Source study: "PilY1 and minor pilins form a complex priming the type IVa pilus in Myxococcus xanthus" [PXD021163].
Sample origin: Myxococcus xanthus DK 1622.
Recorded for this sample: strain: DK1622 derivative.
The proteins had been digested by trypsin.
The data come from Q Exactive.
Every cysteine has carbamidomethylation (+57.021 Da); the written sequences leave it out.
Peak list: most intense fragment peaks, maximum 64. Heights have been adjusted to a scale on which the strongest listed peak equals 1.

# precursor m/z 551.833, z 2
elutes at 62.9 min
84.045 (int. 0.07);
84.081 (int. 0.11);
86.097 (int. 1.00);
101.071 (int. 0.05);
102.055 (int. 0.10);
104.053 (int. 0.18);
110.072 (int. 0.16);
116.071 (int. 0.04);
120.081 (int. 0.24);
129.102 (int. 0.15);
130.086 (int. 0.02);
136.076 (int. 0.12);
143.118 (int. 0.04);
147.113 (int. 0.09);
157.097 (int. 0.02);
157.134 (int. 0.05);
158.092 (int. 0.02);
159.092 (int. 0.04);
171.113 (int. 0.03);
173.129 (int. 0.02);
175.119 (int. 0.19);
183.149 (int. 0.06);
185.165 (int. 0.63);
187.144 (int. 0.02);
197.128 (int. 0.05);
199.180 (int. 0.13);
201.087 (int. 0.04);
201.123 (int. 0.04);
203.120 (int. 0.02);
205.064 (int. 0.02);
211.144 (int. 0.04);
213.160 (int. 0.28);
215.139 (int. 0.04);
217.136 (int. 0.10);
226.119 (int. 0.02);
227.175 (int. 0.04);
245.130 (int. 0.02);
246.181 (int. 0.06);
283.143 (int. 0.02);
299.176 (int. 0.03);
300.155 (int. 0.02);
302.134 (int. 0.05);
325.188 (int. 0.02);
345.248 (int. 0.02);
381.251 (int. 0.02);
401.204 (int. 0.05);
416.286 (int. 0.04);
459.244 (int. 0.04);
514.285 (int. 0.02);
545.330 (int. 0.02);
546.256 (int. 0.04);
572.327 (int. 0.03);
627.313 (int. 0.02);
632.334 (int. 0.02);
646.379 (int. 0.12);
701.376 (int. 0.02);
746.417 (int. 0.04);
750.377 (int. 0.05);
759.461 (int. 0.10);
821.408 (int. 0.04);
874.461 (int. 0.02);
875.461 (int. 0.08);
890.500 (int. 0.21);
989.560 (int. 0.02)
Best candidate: LVMLTEAVVK
Match probability: 99%
Also possible: none
Molecular formula: C50H91N11O14S; Calculated mass: 1101.6468 Da; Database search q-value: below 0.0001; Source protein: Lipoprotein (MXAN_4984, Q1D2I3); Residues: 206-215; Protein's organism: Myxococcus xanthus; Order taken from the database: L1-V2
Fragment matches: 84.045: imm(E-H2O) | 84.081: imm(K-NH3) | 86.097: imm(L/I) | 102.055: imm(E) | 104.053: imm(M) | 129.102: y1-H2O | 130.086: y1-NH3 | 143.118: int. AV-CO | 147.113: y1 | 171.113: int. AV | 185.165: a2 | 187.144: int. LT-CO | 197.128: int. LT-H2O | 201.087: int. EA | 213.160: b2 | 215.139: int. LT | 217.136: int. ML-CO | 245.130: int. ML | 246.181: y2 | 300.155: int. EAV | 302.134: int. TEA | 345.248: y3 | 401.204: int. TEAV | 416.286: y4 | 545.330: y5 | 646.379: y6 | 759.461: y7 | 890.500: y8